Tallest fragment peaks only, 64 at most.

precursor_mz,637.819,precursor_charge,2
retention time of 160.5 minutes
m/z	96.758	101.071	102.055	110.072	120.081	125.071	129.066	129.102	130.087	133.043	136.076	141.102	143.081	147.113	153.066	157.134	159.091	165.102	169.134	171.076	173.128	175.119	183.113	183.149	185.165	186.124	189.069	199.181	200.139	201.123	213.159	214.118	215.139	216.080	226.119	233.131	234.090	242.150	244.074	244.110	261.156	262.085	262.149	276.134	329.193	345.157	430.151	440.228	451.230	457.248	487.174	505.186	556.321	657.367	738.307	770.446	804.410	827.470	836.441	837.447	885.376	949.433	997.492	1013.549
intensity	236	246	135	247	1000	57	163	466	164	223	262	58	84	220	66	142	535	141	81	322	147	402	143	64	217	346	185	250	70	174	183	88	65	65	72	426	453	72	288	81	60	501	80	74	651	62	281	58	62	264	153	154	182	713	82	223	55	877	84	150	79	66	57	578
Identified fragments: 175.119: y1 +R; 329.193: y3 +PG; 457.248: y4 +Q; 556.321: y5 +V; 657.367: y6 +T; 770.446: y7 +I; 827.470: y8 +G; 1013.549: y9 +W; 262.085: b2 +C[Carbamidomethyl]T; 505.186: b4 +WG; 440.228: y4-NH3; 244.074: b2-H2O; 430.151: b3-H2O; 487.174: b4-H2O; 133.043: a1; 234.090: a2; 173.128: int. TV-CO; 183.113: int. TV-H2O; 201.123: int. TV; 215.139: int. IT; 226.119: int. QP; 244.110: int. WG; 345.157: int. TWG; 101.071: Imm-Q; 159.091: Imm-W
Peptide candidates:
- C[Carbamidomethyl]TWGITVQPGR	very high, 99%
PTMs: carbamidomethylation on C1
Elemental formula: C55H87N17O16S
Explained intensity: 53%
Bond coverage: 8 of 10
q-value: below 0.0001
Protein match: Cubilin (TRIADDRAFT_53561, B3RPJ1)
Location: 2454-2464
Observed mass: 1273.623 Da
Residues the ladder does not order: C1-T2, P9-G10

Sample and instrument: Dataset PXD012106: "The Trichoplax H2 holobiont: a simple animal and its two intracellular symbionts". Taxonomy: Trichoplax sp. H2. Metaproteomics of whole Trichoplax H2 animals hosting two intracellular bacterial symbionts. Pooled samples of 10 or 30 individuals were analysed to characterise symbiont physiology. No experimental contrast between conditions is designed. Experimental condition: material: whole animals. Peptides were generated by digestion with trypsin. These are HCD spectra acquired on Q Exactive.